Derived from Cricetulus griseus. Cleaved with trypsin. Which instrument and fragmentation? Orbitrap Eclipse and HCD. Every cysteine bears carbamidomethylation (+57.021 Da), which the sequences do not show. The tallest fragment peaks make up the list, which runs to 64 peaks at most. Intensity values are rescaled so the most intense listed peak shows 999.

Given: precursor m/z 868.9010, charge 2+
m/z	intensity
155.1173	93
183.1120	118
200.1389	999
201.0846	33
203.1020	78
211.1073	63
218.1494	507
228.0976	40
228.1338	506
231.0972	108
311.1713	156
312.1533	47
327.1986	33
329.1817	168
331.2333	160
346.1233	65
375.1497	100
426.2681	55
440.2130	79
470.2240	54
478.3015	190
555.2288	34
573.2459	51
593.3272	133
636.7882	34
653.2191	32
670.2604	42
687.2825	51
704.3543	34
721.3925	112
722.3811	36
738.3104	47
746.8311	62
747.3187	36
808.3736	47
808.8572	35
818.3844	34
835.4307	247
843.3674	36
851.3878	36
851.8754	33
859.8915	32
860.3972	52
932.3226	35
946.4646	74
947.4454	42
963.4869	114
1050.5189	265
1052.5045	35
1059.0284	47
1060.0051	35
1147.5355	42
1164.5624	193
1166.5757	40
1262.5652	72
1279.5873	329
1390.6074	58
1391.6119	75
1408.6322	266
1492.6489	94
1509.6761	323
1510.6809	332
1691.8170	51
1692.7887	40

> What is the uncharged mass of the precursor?
(m/z − 1.00728) × 2 = 1735.787 Da.

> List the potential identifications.
1) NLTEDNSQNQDFIAK (prob. 99%)

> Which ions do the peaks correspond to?
200.14,a2+
203.10,internal TE-CO
211.11,b2-NH3+
218.15,y2+
228.13,b2+
231.10,internal TE
311.17,b3-H2O+
312.15,b3-NH3+
329.18,b3+
331.23,y3+
346.12,internal TED
440.21,b4-H2O+
478.30,y4+
573.25,b5+
593.33,y5+
670.26,b6-NH3+
704.35,y6-NH3+
721.39,y6+
746.83,y13-NH3++
835.43,y7+
860.40,precursor-NH3++
946.46,y8-NH3+
963.49,y8+
1050.52,y9+
1147.54,y10-NH3+
1164.56,y10+
1262.57,y11-NH3+
1279.59,y11+
1391.61,y12-NH3+
1408.63,y12+
1492.65,y13-NH3+
1509.68,y13+
1510.68,y13+ isotope

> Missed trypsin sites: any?
Zero missed sites.

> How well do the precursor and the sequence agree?
From the calculated m/z, 868.9079, an error of -8.0 ppm follows.